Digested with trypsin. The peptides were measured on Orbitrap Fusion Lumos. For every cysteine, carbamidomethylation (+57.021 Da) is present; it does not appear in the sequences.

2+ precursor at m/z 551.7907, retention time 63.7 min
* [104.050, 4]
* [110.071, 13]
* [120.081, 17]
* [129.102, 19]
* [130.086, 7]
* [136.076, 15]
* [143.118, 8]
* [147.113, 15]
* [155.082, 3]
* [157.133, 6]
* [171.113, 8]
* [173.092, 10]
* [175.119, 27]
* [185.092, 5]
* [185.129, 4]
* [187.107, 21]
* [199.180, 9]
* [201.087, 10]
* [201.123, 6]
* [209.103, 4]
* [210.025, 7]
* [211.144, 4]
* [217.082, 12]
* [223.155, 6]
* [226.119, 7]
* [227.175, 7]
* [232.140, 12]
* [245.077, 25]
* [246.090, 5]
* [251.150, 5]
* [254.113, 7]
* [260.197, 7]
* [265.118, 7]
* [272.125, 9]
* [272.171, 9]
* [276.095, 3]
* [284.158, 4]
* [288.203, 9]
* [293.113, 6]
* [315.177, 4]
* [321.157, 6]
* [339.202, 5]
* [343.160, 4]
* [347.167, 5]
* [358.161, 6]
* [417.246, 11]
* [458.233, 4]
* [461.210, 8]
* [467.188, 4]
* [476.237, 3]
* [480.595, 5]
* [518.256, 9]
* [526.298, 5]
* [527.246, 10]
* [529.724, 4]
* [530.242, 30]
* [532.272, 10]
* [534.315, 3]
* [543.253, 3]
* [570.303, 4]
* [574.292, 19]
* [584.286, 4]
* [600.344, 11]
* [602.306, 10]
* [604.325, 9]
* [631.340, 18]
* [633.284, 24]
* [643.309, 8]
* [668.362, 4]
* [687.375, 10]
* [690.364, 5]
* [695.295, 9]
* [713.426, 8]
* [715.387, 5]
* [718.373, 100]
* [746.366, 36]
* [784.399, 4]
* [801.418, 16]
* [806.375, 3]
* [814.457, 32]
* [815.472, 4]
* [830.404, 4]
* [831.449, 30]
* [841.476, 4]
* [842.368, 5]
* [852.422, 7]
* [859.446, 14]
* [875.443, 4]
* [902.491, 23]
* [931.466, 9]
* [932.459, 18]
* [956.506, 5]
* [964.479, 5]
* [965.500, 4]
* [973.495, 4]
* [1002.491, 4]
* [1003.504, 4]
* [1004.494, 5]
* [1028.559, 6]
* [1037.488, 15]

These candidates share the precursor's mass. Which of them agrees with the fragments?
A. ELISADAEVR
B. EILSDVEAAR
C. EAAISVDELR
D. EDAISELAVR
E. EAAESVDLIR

Answer: C

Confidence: almost certain, 99%
What each peak is: 173.092 a2; 175.119 y1; 201.087 b2; 254.113 b3-H2O; 272.125 b3; 288.203 y2; 417.246 y3; 532.272 y4; 631.340 y5; 718.373 y6; 831.449 y7; 902.491 y8; 956.506 y9-NH3
Probable co-eluting peptide: DEIIDEVDR (2+), giving 245.077 b2; 358.161 b3; 518.256 y4; 633.284 y5; 746.366 y6; 859.446 y7